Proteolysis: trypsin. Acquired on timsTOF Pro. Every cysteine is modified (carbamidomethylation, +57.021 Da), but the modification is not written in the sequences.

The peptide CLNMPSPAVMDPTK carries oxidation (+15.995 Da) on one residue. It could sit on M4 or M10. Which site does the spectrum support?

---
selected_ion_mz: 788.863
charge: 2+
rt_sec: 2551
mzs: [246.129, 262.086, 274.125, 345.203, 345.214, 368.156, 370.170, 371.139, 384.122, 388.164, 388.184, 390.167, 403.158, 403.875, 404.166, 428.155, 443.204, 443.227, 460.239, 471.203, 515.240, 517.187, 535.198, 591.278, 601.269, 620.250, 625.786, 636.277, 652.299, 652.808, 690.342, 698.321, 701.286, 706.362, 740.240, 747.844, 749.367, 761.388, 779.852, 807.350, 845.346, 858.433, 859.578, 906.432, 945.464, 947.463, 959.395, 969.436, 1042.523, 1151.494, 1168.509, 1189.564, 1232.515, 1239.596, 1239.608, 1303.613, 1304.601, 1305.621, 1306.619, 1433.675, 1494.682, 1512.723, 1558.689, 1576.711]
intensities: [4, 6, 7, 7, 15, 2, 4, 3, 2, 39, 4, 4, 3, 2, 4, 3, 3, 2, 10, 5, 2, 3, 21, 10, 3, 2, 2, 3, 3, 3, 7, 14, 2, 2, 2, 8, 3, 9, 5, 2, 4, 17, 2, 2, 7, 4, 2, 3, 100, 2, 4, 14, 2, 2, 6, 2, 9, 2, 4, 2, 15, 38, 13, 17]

Compatible with b4 at 535.198, y8 at 858.433 and y10 at 1042.523: M4. Not compatible: M10. The modification sits at M4, so the peptide is CLNM[Oxidation]PSPAVMDPTK.

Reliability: high
Interpreted peaks: 1042.523 (y10), 388.164 (b3), 535.198 (b4), 858.433 (y8), 1576.711 (prec), 345.214 (y3), 1189.564 (y11), 591.278 (y5), 460.239 (y4), 761.388 (y7), 690.342 (y6), 945.464 (y9), 274.125 (b2), 262.086 (NM[Oxidation] internal), 471.203 (b4-CH4SO), 779.852 (prec-H2O²⁺), 1168.509 (b11-CH4SO), 246.129 (a2), 969.436 (b9-NH3), 371.139 (b3-NH3), 517.187 (b4-H2O), 652.299 (y12²⁺), 701.286 (b6-H2O), 1303.613 (y12), 1239.596 (y12-CH4SO), 1232.515 (b11)